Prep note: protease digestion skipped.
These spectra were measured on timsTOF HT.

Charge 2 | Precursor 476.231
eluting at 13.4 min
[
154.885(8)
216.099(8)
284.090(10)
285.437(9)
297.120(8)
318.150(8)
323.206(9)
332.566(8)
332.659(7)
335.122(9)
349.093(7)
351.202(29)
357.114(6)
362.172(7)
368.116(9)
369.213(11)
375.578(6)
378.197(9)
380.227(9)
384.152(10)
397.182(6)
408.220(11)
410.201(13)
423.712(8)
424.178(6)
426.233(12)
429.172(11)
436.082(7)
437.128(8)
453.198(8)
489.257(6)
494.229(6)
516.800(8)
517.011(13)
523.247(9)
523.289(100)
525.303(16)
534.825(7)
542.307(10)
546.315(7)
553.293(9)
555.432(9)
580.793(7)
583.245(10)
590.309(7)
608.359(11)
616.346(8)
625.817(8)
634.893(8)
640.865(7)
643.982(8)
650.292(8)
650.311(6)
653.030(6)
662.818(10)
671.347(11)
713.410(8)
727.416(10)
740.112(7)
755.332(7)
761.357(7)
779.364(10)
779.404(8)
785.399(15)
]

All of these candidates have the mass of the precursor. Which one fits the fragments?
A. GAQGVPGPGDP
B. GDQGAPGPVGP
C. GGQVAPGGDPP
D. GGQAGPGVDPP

Result: B, GDQGAPGPVGP. Matched b and y ion counts: 0 for A, 7 for B, 0 for C and 0 for D.

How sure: 99%
Identified fragments:
- 369.213: y4
- 426.233: y5 +G
- 523.289: y6 +P
- 779.404: y9 +QGA
- 429.172: b5
- 583.245: b7 +PG
- 779.364: b9 +PV
- 351.202: y4-H2O
- 284.090: b3-NH3
- 761.357: b9-H2O
- 408.220: int(PGPVG)